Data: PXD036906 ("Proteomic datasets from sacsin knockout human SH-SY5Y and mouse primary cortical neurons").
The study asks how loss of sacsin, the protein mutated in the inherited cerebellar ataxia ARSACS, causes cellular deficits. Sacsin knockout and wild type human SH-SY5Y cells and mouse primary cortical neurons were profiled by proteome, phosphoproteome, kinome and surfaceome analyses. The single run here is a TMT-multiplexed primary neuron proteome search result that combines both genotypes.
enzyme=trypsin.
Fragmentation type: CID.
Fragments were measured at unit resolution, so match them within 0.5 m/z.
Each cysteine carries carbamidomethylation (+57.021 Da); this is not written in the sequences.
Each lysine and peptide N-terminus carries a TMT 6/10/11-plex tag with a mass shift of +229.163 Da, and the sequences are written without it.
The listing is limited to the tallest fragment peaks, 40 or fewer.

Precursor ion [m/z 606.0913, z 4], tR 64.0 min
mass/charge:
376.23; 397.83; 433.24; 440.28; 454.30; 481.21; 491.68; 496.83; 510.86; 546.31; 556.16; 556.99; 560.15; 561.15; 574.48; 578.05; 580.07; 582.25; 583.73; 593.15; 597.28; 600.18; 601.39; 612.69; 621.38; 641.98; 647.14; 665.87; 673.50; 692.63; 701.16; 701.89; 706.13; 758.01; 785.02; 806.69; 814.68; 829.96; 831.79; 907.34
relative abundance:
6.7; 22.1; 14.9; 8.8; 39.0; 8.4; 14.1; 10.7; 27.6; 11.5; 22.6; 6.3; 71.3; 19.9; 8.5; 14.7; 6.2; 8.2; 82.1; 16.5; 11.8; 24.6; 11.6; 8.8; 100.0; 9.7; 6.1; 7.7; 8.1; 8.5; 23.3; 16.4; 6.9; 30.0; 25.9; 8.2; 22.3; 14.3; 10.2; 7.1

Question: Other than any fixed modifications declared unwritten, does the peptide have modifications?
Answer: No, there is none to report.

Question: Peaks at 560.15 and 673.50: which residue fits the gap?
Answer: The distance between the peaks is 113.35, which fits the residue mass of leucine or isoleucine (L/I), 113.08.

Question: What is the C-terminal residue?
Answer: Lysine (K).

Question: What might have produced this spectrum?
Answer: NHQGQLIAEPFFHLPSK - 0.99

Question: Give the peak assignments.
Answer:
376.23,y1
397.83,b5 2+
454.30,b6 2+
481.21,b2
510.86,b7 2+
546.31,b8 2+
560.15,y3
561.15,y3 M+1
583.73,b13 3+
621.38,b14 3+
665.87,y9 2+
673.50,y4
701.89,y10 2+
758.01,y11 2+
806.69,b12 2+
814.68,y12 2+

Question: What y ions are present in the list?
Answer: y1, y3, y4, y9, y10, y11 and y12.

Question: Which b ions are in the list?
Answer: b2, b5, b6, b7, b8, b12, b13 and b14.

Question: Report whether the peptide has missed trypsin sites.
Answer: Missed sites: 0.

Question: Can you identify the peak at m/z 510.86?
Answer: The peak at m/z 510.86 is assigned to b7 2+, which represents the first 7 residues (NHQGQLI), charge 2+.